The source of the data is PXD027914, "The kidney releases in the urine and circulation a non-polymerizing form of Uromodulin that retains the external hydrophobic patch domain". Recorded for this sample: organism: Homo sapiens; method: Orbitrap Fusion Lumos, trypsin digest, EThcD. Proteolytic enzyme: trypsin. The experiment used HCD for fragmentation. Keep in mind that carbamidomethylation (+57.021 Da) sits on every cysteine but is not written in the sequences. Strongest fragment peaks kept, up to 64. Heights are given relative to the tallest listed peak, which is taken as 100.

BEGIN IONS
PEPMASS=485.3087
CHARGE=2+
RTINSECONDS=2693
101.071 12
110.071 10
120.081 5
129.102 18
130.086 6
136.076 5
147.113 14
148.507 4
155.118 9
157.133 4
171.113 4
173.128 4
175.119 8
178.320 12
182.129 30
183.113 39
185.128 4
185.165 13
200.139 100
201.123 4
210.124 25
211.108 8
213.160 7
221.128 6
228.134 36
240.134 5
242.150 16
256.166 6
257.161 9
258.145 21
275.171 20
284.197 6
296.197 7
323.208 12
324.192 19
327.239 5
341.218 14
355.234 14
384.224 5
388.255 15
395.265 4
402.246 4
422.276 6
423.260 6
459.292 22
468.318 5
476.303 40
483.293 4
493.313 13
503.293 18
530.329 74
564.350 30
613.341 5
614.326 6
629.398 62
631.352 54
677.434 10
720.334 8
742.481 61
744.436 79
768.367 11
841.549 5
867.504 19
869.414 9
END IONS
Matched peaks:
ion	m/z
y1	147.11
y2	275.17
y3	388.26
y4	459.29
y5	530.33
y6	629.40
y7	742.48
y8	841.55
b2	228.13
b3	341.22
y1-H2O	129.10
y1-NH3	130.09
y2-H2O	257.16
y2-NH3	258.15
b2-H2O	210.12
b2-NH3	211.11
b3-H2O	323.21
b3-NH3	324.19
b4-H2O	422.28
b4-NH3	423.26
b5-H2O	493.31
b6-H2O	564.35
b7-H2O	677.43
a1	101.07
a2	200.14
parent-H2O++	476.30
int AL-CO	157.13
int VA	171.11
int AL	185.13
int VI-CO	185.17
int VI	213.16
int LQ	242.15
int AAL	256.17
int IVA	284.20
int IVAA	355.23
int AALQ	384.22
Likeliest peptide: QVIVAALQK, 0.99
Formula: C44H80N12O12
Matched intensity: 66%
Cleavages seen: 8 of 8
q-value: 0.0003
Neutral mass: 968.603 Da
Further peaks fit a co-eluting peptide: NLLQTNIR, charge 2, m/z 486.29; its peaks: y1 175.12, y3 402.25, y4 503.29, y5 631.35, y6 744.44